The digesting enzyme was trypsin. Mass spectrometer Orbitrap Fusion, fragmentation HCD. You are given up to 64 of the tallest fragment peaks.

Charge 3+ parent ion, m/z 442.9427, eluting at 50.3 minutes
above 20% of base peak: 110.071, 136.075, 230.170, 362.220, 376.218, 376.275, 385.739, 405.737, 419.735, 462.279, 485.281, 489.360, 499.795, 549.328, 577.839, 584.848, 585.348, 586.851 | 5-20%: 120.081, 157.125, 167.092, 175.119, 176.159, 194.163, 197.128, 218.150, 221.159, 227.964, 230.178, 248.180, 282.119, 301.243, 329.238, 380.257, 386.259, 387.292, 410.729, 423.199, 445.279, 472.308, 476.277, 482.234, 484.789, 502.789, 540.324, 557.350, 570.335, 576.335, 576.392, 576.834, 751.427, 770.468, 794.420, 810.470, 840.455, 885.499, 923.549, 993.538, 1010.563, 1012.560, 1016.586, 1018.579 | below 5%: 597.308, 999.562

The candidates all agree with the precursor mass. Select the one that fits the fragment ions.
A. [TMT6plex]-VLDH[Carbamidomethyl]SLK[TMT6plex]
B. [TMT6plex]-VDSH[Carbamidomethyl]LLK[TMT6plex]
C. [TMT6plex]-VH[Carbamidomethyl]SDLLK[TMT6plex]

A
Matching b and y ions: 13 for A, 6 for B and 6 for C.

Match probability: 0.90
Fragment matches:
230.170,tag ion
376.218,b4++
499.795,y6++
376.275,y1
110.071,imm H
419.735,b5++
489.360,y2
385.739,y4++
476.277,b6++
557.350,b3
329.238,b1
576.392,y3
885.499,y5
423.199,internal-LDH[Carbamidomethyl]
770.468,y4
301.243,a1
751.427,b4
410.729,b5-H2O++